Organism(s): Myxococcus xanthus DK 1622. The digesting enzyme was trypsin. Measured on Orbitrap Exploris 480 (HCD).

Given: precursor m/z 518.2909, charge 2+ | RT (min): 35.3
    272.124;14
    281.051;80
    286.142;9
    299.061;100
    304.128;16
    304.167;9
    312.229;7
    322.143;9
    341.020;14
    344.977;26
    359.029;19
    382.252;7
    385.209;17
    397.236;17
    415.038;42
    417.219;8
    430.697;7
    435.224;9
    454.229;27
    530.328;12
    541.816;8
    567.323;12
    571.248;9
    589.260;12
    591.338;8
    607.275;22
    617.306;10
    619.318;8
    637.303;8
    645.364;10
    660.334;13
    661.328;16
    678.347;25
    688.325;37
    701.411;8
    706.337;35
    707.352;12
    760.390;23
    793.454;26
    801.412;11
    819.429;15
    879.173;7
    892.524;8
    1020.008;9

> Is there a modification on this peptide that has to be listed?
The answer is no.

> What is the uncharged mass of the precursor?
1034.567 Da, the result of (m/z minus 1.00728) times 2.

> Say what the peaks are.
  272.124 GDV internal
  286.142 IGD internal
  304.128 b3-H2O
  312.229 y3-H2O
  322.143 b3
  385.209 IGDV internal
  417.219 b4-H2O
  435.224 b4
  589.260 b6-H2O
  607.275 b6
  678.347 a7
  688.325 b7-H2O
  706.337 b7
  801.412 b8-H2O
  819.429 b8

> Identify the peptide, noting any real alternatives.
YASIGDVIVV
Confidence: 0.99
Lower-ranked matches: n/a